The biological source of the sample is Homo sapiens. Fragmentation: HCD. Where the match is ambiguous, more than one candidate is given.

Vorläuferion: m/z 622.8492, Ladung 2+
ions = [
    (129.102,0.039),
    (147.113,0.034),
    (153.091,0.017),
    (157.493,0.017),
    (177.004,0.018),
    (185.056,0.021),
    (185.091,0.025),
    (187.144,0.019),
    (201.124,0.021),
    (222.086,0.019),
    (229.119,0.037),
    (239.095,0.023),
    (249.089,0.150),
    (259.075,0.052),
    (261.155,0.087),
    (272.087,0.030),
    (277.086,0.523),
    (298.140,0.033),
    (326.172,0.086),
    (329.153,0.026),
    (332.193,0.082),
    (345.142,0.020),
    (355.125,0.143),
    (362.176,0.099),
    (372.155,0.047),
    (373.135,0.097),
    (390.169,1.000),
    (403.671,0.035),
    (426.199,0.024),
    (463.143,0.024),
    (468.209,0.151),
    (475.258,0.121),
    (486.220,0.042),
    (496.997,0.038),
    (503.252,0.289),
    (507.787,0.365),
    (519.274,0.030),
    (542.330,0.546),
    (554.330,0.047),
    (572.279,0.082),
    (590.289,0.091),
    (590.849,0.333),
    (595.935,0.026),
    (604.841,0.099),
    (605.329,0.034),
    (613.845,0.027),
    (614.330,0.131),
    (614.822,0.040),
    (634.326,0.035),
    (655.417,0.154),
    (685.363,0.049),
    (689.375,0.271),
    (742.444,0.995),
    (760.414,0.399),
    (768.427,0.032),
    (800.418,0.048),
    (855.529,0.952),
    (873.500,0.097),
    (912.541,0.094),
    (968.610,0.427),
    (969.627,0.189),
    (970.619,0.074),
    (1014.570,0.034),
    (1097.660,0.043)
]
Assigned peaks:
m/z 390.17: b3
m/z 742.44: y7
m/z 855.53: y8
m/z 542.33: y5
m/z 277.09: b2
m/z 968.61: y9
m/z 590.85: p-CH4SO^2
m/z 503.25: b4
m/z 655.42: y6
m/z 249.09: a2
m/z 614.33: p-NH3^2
m/z 475.26: a4
m/z 362.18: a3
m/z 590.29: b5
m/z 261.16: y2
m/z 326.17: b3-CH4SO
m/z 572.28: b5-H2O
m/z 332.19: y3
m/z 259.08: b2-H2O
m/z 685.36: b6-H2O
m/z 800.42: b7
m/z 372.16: b3-H2O
m/z 1097.66: y10
m/z 129.10: y1-H2O
m/z 147.11: y1
m/z 613.85: p-H2O^2
m/z 201.12: internal-IS
Putative peptide: M(ox)ELISLPLANK (99%)
Modifications: oxidation on M1 | Formula: C55H97N13O17S | Theoretical neutral mass: 1243.6846 Da | Share of listed intensity explained: 70% | Backbone bonds with an ion: 10 of 10 | Protein: Rabenosyn-5 (RBSN, Q9H1K0) | Position in protein: 191-201 | Taxon: Homo sapiens | Observed mass: 1243.684 Da | Order not shown by the fragments: none